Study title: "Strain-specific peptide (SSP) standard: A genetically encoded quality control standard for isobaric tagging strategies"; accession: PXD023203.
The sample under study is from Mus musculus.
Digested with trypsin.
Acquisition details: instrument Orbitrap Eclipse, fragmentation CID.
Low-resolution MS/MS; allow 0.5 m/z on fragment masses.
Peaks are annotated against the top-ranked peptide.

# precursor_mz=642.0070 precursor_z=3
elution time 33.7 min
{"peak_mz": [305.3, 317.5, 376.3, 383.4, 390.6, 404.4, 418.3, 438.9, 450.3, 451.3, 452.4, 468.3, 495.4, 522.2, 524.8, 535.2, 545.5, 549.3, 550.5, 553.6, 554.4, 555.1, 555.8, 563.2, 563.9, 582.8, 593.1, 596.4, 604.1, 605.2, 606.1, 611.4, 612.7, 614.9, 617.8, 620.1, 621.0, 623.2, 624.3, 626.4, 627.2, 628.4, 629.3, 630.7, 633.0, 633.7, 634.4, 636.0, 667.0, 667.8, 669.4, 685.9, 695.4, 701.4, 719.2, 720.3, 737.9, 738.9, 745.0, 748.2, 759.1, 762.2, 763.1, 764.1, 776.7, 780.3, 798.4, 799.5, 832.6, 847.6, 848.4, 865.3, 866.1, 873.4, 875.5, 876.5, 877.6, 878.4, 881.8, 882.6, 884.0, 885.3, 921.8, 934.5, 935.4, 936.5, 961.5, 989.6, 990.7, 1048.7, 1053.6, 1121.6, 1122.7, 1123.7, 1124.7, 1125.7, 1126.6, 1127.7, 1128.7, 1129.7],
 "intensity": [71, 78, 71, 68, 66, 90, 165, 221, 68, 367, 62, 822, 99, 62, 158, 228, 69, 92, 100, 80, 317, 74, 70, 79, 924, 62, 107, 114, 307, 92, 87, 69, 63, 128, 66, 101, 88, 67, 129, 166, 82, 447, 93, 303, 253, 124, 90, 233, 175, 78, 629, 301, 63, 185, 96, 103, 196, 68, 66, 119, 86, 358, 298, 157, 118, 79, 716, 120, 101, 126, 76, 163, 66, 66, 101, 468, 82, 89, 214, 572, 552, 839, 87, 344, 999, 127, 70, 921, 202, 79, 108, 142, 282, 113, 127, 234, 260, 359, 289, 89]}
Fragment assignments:
451.3 y1
554.4 y2
669.4 y3
798.4 y4
935.4 y5
468.3 y5++
1048.7 y6
524.8 y6++
695.4 y9++
535.2 b2
634.4 b3
876.5 b5
438.9 b5++
989.6 b6
495.4 b6++
1126.6 b7
563.9 b7++
628.4 b8++
685.9 b9++
636.0 prec-H2O+++
452.4 y1 M+1
799.5 y4 M+1
877.6 b5 M+1
936.5 y5 M+1
990.7 b6 M+1
Peptide candidates:
* (tmtpro)-TEVNQIHEDCK(tmtpro) (confidence 99%)
Modified residues: a TMTpro tag on the N-terminus and a TMTpro tag on K11
Chemical formula: C69[13C]14H136N18[15N]4O27S
Theoretical neutral mass: 1923.0017 Da
Precursor error: -1.3 ppm
Explained intensity: 44%
Backbone bonds with an ion: 8 of 10
Protein match: Alanine--glyoxylate aminotransferase 2, mitochondrial (Agxt2, Q3UEG6)
Species: Mus musculus
Stretches of unproven order: T1-E2, N4-Q5